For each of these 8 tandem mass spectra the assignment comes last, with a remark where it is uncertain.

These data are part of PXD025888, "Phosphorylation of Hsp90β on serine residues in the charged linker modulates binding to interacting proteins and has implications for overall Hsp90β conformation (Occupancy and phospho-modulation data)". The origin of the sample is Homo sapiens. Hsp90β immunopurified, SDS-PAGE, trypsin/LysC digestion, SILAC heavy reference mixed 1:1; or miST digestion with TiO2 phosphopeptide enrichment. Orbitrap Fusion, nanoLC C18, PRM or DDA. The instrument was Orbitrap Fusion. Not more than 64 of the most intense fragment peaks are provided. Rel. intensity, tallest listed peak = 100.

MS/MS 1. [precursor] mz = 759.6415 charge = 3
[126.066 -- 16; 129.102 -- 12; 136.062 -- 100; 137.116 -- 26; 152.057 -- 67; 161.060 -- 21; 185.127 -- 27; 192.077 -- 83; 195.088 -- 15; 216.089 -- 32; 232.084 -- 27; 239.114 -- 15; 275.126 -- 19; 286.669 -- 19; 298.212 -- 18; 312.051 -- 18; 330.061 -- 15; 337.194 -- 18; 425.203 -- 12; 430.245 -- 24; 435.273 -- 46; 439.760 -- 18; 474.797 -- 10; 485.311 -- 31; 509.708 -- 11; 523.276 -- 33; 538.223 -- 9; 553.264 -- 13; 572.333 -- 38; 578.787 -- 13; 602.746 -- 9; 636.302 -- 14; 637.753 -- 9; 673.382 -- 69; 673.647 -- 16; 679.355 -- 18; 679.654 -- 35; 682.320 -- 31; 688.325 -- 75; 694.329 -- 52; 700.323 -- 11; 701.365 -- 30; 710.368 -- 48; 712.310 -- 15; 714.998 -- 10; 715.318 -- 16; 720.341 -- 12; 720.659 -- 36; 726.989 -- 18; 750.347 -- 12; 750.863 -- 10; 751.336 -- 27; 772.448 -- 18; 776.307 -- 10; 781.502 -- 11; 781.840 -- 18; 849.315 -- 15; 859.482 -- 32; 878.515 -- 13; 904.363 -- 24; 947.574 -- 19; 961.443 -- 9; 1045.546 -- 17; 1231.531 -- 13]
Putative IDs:
#1 R(+10)EEQT(ph)DTS(ph)DGESVTHHIR(+10) | likely
#2 R(+10)EEQT(ph)DT(ph)SDGESVTHHIR(+10) | long shot
Neutral mass: 2275.903 Da
Fragment ions under the best match:
185.127: y1
298.212: y2
435.273: y3
572.333: y4
286.669: y4++
673.382: y5
337.194: y5++
772.448: y6
859.482: y7
430.245: y7++
1045.546: y9
523.276: y9++
425.203: b3
553.264: b4
849.315: b6
636.302: b5-H3PO4
751.336: b6-H3PO4
726.989: parent-H3PO4+++

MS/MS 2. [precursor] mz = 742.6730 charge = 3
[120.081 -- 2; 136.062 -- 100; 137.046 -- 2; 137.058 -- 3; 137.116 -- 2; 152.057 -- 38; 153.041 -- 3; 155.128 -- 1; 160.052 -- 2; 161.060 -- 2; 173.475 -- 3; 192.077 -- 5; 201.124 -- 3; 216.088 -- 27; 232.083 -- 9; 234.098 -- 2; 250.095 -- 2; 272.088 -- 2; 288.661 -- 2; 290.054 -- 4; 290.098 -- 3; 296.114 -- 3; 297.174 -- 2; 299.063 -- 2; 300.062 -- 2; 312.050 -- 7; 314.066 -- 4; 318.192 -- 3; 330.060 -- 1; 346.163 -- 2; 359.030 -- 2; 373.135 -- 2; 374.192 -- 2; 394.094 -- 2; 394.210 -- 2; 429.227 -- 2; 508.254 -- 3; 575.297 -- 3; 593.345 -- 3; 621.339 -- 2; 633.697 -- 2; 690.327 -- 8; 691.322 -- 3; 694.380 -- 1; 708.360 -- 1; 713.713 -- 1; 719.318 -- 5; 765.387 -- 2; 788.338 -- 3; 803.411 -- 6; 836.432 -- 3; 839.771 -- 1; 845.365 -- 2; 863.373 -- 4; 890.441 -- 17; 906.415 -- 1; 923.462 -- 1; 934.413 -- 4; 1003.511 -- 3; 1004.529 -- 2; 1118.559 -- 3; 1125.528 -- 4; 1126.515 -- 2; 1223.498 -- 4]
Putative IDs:
#1 R(+10)TGS(ph)NISGASSDISLDEQYK(+8) | likely
#2 R(+10)T(ph)GSNISGASSDISLDEQYK(+8) | long shot
Neutral mass: 2224.997 Da
Fragment ions under the best match:
155.128: y1
318.192: y2
575.297: y4
690.327: y5
803.411: y6
890.441: y7
1118.559: y9
719.318: b6
863.373: b8
934.413: b9
1223.498: b12
137.116: y1-H2O
429.227: y3-NH3
394.210: b4-H3PO4
508.254: b5-H3PO4
621.339: b6-H3PO4
788.338: b7-H2O
765.387: b8-H3PO4
845.365: b8-H2O
836.432: b9-H3PO4
923.462: b10-H3PO4
1125.528: b12-H3PO4
691.322: a6
906.415: a9
272.088: internal SSD-H2O
290.098: internal SSD
373.135: internal DEQ
1126.515: b12-H3PO4 iso1

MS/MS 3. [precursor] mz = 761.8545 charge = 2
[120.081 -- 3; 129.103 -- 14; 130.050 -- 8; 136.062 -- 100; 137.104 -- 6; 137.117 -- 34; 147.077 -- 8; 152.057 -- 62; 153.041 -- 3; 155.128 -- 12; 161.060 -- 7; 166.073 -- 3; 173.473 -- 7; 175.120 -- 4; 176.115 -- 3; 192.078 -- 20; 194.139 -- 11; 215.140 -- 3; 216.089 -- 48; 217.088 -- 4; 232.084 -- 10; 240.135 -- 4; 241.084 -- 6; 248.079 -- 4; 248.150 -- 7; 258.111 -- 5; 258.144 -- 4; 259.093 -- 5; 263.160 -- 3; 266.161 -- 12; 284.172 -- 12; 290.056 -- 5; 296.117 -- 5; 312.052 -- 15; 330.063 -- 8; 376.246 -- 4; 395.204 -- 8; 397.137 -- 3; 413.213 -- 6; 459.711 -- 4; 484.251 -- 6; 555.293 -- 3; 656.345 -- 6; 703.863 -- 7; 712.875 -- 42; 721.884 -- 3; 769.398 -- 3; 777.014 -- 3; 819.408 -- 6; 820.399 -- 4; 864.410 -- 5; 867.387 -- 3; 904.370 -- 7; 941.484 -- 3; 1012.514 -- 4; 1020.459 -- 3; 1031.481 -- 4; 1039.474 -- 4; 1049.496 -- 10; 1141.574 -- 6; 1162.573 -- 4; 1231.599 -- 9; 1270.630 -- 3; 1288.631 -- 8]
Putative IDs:
#1 K(+8)GS(ph)ITEYTAAEEK(+8) | near certain
Monoisotopic mass: 1521.6935 Da
Precursor mass error: +0.6 ppm
Matched intensity: 35%
Bonds covered: 10 of 12
Neutral mass: 1521.694 Da
Fragment ions:
155.128: y1
284.172: y2
413.213: y3
484.251: y4
555.293: y5
656.345: y6
819.408: y7
1049.496: y9
1162.573: y10
194.139: b2
867.387: b7
1039.474: b9
137.117: y1-H2O
266.161: y2-H2O
395.204: y3-H2O
1031.481: y9-H2O
1231.599: y11-H3PO4
1288.631: y12-H3PO4
263.160: b3-H3PO4
376.246: b4-H3PO4
769.398: b7-H3PO4
941.484: b9-H3PO4
1012.514: b10-H3PO4
1141.574: b11-H3PO4
1270.630: b12-H3PO4
712.875: parent-H3PO4++
820.399: y7 iso1

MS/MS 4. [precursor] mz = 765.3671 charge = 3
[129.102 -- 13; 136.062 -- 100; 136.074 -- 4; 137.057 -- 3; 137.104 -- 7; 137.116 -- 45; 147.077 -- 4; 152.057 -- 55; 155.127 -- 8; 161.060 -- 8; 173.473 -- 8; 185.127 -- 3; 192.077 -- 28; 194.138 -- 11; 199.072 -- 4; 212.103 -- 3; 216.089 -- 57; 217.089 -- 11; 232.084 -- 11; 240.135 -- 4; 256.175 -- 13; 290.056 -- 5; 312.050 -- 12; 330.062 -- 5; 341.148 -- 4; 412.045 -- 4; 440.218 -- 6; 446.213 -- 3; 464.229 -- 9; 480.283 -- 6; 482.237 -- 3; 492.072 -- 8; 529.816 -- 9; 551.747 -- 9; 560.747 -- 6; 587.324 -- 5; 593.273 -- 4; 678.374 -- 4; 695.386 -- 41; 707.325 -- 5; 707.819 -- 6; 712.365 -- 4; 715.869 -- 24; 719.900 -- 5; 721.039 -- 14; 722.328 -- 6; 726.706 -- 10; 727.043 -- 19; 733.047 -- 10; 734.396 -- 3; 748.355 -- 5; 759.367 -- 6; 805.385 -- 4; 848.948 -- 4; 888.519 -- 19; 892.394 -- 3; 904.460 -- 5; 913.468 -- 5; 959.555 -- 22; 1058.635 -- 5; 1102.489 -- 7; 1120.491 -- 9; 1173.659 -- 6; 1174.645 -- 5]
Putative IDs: no reliable match
Neutral mass: 2293.079 Da

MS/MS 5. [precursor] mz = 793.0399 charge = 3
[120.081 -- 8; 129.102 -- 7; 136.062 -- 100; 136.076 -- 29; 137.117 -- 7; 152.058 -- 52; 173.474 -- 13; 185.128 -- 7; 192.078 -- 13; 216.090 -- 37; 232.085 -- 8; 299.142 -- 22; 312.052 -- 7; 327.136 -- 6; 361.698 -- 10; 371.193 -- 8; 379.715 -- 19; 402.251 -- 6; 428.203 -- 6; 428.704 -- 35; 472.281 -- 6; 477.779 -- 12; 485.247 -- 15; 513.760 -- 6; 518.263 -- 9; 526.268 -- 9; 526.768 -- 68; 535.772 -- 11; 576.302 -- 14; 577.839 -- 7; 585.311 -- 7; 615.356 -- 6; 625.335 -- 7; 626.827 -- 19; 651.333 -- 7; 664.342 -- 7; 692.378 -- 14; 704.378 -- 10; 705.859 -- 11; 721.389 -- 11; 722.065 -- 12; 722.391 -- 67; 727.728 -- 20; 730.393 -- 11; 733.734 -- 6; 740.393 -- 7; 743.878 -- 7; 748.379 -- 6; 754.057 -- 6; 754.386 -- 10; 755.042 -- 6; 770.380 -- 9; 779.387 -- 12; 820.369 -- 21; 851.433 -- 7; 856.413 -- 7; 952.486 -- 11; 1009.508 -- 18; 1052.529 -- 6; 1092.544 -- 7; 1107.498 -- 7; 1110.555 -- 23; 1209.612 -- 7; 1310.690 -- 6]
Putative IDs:
#1 R(+10)R(+10)S(ph)IQDLTVTGTEPGQVSS(ph)R(+10) | toss-up
#2 R(+10)R(+10)S(ph)IQDLTVTGTEPGQVS(ph)SR(+10) | toss-up
Neutral mass: 2376.098 Da
Fragment ions under the best match:
185.128: y1
820.369: y7
1107.498: y10
371.193: b5++
856.413: b6
428.704: b6++
485.247: b7++
535.772: b8++
585.311: b9++
664.342: b11++
779.387: b13++
625.335: y6-H3PO4
722.391: y7-H3PO4
361.698: y7-H3PO4++
851.433: y8-H3PO4
1009.508: y10-H3PO4
1110.555: y11-H3PO4
1209.612: y12-H3PO4
1310.690: y13-H3PO4
402.251: b3-H3PO4
379.715: b6-H3PO4++
1052.529: b8-H2O
526.768: b8-H2O++
576.302: b9-H2O++
626.827: b10-H2O++
615.356: b11-H3PO4++
705.859: b12-H2O++
730.393: b13-H3PO4++
770.380: b13-H2O++

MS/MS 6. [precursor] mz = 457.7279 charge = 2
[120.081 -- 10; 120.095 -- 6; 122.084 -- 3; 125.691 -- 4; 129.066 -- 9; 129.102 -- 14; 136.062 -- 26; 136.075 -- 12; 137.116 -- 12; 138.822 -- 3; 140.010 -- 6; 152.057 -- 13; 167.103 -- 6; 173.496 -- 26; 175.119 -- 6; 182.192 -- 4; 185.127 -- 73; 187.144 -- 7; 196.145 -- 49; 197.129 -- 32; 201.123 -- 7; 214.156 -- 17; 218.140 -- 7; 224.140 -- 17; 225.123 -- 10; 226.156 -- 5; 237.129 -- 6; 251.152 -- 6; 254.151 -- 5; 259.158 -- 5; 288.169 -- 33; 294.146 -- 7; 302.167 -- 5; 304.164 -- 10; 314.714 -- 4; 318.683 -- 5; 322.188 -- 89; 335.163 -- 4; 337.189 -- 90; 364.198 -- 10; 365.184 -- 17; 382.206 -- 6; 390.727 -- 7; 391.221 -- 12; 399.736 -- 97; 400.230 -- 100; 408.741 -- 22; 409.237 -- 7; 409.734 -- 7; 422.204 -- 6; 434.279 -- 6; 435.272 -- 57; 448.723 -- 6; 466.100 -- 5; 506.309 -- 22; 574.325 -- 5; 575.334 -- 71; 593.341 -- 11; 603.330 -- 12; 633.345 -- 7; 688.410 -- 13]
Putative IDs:
#1 QLS(ph)ALHR(+10) | near certain
Monoisotopic mass: 913.4410 Da
Precursor mass error: +0.2 ppm
Matched intensity: 38%
Bonds covered: 4 of 6
Neutral mass: 913.441 Da
Fragment ions:
185.127: y1
322.188: y2
435.272: y3
506.309: y4
575.334: y5-H3PO4
288.169: y5-H3PO4++
688.410: y6-H3PO4
224.140: b2-H2O
225.123: b2-NH3
382.206: b4-H3PO4
214.156: a2
408.741: parent-H3PO4++
448.723: parent-H2O++
409.237: parent-H3PO4++ iso1

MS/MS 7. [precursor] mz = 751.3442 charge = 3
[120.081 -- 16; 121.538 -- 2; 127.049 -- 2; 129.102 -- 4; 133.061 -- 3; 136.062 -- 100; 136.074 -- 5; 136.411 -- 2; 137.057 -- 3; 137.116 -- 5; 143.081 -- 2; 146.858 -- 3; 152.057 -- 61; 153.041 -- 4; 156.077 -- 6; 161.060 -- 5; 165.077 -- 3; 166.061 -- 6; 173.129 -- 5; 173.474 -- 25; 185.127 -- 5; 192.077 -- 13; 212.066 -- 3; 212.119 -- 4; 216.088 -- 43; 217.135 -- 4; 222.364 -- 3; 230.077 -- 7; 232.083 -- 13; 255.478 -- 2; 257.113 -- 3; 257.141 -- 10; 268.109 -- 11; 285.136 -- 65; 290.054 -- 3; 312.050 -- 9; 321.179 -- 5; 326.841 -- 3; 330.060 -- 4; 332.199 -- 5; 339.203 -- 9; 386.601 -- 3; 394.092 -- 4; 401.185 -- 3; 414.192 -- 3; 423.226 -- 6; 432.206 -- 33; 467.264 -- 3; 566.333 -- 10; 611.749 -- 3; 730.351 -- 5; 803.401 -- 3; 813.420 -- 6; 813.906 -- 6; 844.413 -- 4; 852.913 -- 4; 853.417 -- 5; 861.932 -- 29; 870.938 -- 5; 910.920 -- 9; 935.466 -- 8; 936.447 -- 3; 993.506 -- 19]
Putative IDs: no reliable match
Neutral mass: 2251.011 Da

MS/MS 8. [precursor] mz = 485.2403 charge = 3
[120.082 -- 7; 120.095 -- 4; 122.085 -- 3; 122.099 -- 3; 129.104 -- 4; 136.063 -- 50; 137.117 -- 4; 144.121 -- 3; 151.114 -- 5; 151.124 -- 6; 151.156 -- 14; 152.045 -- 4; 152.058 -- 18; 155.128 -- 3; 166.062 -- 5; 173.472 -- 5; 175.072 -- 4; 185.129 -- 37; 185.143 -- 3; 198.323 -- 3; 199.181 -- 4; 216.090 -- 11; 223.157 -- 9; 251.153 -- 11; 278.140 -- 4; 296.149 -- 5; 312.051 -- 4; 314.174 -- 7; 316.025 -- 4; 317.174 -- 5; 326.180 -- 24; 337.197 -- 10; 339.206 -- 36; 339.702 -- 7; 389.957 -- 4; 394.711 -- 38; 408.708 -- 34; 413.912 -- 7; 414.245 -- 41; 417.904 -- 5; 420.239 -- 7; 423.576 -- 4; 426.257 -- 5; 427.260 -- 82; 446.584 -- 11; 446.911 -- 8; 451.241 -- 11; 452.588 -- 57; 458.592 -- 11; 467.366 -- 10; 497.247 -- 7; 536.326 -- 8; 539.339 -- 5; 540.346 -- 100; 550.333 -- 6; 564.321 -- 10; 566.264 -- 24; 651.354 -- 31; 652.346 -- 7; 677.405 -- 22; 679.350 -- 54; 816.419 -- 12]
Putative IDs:
#1 DSR(+10)QS(ph)IHILER(+10) | very likely
#2 DS(ph)R(+10)QSIHILER(+10) | long shot
Monoisotopic mass: 1452.6989 Da
Precursor mass error: +0.1 ppm
Matched intensity: 51%
Bonds covered: 5 of 10
Neutral mass: 1452.699 Da
Fragment ions under the best match:
185.129: y1
314.174: y2
427.260: y3
540.346: y4
677.405: y5
339.206: y5++
566.264: b5-H3PO4
679.350: b6-H3PO4
408.708: b7-H3PO4++
175.072: a2
452.588: parent-H3PO4+++
223.157: internal IH-CO
251.153: internal IH
339.702: y5++ iso1